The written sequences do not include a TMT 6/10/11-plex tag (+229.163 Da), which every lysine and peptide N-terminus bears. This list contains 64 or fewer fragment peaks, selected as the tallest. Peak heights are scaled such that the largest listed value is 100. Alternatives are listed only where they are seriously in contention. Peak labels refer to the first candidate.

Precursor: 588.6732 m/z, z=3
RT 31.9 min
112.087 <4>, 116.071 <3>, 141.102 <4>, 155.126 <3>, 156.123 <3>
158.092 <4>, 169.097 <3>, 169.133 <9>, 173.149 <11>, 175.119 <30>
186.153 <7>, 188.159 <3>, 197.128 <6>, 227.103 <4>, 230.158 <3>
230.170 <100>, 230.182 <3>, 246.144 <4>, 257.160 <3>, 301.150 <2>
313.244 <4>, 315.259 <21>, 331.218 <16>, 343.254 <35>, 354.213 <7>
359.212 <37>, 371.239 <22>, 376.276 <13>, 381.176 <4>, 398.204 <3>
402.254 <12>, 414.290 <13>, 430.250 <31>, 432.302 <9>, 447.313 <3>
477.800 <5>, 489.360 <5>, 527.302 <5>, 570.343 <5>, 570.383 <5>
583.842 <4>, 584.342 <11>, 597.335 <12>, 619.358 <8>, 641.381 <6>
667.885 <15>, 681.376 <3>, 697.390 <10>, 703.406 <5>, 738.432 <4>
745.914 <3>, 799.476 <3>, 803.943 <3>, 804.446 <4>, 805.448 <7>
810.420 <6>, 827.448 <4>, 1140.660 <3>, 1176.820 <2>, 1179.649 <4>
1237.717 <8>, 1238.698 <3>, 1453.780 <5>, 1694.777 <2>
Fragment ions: 230.170 -> intact tag; 359.212 -> b1; 430.250 -> b2; 175.119 -> y1; 371.239 -> y3; 331.218 -> a1; 667.885 -> y10++; 597.335 -> y5; 402.254 -> a2; 584.342 -> b7++; 697.390 -> b9++; 169.133 -> PV-CO internal; 1237.717 -> y9; 619.358 -> y9++; 354.213 -> y3-NH3; 641.381 -> PGEK internal; 810.420 -> b6; 197.128 -> PV internal; 477.800 -> y6++; 703.406 -> y11++; 527.302 -> b3; 158.092 -> y1-NH3; 141.102 -> AP-CO internal; 381.176 -> PPGE internal; 112.087 -> imm R-NH3; 227.103 -> PE internal; 738.432 -> PPGEK internal; 745.914 -> b10++; 1140.660 -> y8; 257.160 -> y2-NH3; 681.376 -> b5; 169.097 -> AP internal
Possible sequences: {"EAPPGEKPEPVR": "99%"}
Chemical formula: C73[13C]8H132N18[15N]2O23
Share of listed intensity explained: 67%
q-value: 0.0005

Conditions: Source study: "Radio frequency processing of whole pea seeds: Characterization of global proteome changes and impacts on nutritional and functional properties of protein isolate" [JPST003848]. Sample: Lathyrus oleraceus subsp. oleraceus. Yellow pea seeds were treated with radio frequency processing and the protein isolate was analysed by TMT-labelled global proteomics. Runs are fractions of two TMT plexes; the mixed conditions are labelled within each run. The sample: material: seed protein isolate. Digestion of the proteins employed trypsin. Recorded with HCD fragmentation (instrument: Q Exactive).